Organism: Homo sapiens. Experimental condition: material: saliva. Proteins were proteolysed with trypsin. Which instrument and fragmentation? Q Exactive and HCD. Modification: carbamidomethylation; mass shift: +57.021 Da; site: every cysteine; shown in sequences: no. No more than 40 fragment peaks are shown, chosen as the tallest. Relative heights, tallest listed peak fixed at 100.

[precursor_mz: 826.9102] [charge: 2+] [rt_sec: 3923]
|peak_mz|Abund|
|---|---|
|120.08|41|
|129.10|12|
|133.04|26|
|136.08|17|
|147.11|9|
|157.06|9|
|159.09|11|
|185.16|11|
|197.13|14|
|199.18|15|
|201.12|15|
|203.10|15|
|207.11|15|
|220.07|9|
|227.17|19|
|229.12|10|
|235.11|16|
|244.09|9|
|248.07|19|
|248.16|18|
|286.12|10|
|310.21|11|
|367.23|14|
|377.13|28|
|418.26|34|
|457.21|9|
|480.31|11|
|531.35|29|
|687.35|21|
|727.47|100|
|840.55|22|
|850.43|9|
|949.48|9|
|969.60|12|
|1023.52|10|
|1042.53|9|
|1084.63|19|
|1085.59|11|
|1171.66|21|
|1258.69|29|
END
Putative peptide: FSCSSDELPVLGLTK, very strong, 99%
Precursor mass error: -4.2 ppm
Bond coverage: 11 of 14
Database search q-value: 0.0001
From protein: Galectin-3-binding protein (LGALS3BP, Q08380)
Organism: Homo sapiens
Precursor neutral mass: 1651.806 Da
Order not fixed by the main ion series: F1-S2, P9-V10, G12-L13
Peak identities: 147.11 y1; 248.16 y2; 418.26 y4; 531.35 y5; 727.47 y7; 840.55 y8; 969.60 y9; 1084.63 y10; 1171.66 y11; 1258.69 y12; 235.11 b2; 129.10 y1-H2O; 377.13 b3-H2O; 207.11 a2; 197.13 int(PV); 220.07 int(SC-CO); 248.07 int(SC); 310.21 int(LPV); 367.23 int(PVLG); 480.31 int(PVLGL); 120.08 imm. F; 133.04 imm. C(cam)